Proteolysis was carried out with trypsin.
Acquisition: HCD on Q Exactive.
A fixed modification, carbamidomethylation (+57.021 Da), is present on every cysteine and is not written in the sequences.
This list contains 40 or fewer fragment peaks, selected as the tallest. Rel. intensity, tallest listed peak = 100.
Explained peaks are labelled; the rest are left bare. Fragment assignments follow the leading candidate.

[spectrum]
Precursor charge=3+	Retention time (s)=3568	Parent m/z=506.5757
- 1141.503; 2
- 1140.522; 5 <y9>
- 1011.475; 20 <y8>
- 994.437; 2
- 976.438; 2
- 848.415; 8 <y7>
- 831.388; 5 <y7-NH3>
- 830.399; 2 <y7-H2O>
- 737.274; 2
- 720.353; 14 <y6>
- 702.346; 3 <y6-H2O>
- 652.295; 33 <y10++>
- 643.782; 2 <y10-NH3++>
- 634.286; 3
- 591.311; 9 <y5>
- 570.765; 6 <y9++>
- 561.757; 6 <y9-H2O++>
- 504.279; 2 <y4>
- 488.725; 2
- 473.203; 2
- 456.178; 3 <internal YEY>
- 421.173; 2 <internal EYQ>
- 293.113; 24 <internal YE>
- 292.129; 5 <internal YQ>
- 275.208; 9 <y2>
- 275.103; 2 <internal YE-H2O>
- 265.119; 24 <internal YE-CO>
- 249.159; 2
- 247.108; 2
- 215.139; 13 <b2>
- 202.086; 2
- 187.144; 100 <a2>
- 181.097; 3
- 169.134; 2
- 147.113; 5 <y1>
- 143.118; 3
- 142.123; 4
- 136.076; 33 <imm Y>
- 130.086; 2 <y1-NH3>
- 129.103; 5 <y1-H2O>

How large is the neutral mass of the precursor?
M = (m/z − 1.00728) × 3 = 1516.705 Da.

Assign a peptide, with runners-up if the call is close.
TIYEYQESNDKK
ID confidence: almost certain, 99%

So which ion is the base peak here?
At m/z 187.144: a2, corresponding to the first 2 residues (TI), charge 1+, minus CO.

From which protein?
5'-3' exoribonuclease 1 (XRN1, P22147), residues 814 to 825.